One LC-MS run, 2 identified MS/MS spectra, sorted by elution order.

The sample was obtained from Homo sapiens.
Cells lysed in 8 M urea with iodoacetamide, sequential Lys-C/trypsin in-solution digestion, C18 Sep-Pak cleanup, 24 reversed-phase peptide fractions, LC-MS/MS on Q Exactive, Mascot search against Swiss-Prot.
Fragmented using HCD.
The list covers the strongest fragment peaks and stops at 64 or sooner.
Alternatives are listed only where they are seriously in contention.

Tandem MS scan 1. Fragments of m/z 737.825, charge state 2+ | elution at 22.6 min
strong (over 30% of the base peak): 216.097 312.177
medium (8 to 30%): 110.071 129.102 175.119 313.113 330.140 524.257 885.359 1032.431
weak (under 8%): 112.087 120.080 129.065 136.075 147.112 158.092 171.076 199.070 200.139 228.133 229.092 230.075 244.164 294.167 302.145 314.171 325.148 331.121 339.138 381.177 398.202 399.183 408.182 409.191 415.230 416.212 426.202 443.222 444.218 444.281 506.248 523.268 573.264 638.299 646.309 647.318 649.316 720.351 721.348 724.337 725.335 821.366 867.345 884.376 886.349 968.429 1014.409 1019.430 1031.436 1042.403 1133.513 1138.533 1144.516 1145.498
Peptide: TNNIFC(+57.02)SNPN(+0.98)HR (confident, 99%)
Mods: carbamidomethylation on C6 and deamidation on N10 | Cleavages seen: 9 of 11 | Protein: Protein PML (PML, P29590) | Taxon: Homo sapiens | Residues whose order the peaks leave open: T1-N2, P9-N10
Peak annotations:
110.071,immonium H
112.087,immonium R-NH3
120.080,immonium F
158.092,y1-NH3
175.119,y1
199.070,b2-NH3
200.139,int(NI-CO)
216.097,b2
228.133,int(NI)
229.092,int(NN)
294.167,y2-H2O
302.145,a3
312.177,y2
313.113,b3-NH3
330.140,b3
409.191,y3-H2O
415.230,a4
426.202,b4-NH3
443.222,b4
506.248,y4-H2O
524.257,y4
573.264,y9^2
638.299,y5
725.335,y6
867.345,y7-H2O
885.359,y7
1014.409,y8-H2O
1032.431,y8

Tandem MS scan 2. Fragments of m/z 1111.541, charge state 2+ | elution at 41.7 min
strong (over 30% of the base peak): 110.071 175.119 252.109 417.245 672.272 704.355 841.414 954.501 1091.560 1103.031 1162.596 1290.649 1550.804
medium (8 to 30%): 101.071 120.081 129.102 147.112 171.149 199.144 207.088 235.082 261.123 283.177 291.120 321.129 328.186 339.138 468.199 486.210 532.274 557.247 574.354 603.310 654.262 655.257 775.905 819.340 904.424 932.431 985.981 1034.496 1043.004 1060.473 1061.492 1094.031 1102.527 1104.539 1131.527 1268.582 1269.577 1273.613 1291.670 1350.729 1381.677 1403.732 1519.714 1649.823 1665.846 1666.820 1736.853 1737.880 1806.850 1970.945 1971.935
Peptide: HNSFADFLQAHLHTADLER (confident, 99%)
Mods: none | Cleavages seen: 17 of 18 | Protein: E3 ubiquitin-protein ligase RNF213 (RNF213, Q63HN8) | Taxon: Homo sapiens | Residues whose order the peaks leave open: L17-E18
Peak annotations:
101.071,immonium Q
110.071,immonium H
120.081,immonium F
175.119,y1
235.082,b2-NH3
252.109,b2
321.129,b3-H2O
339.138,b3
417.245,y3
468.199,b4-H2O
486.210,b4
532.274,y4
557.247,b5
603.310,y5
654.262,b6-H2O
655.257,b6-NH3
672.272,b6
704.355,y6
775.905,y13^2
819.340,b7
841.414,y7
904.424,a8
932.431,b8
954.501,y8
985.981,y17^2
1034.496,y18-NH3^2
1043.004,y18^2
1060.473,b9
1091.560,y9
1102.527,parent-H2O^2
1103.031,parent-NH3^2
1131.527,b10
1162.596,y10
1268.582,b11
1269.577,b11 M+1
1273.613,y11-NH3
1290.649,y11
1381.677,b12
1403.732,y12
1550.804,y13
1665.846,y14
1736.853,y15
1970.945,y17
1971.935,y17 M+1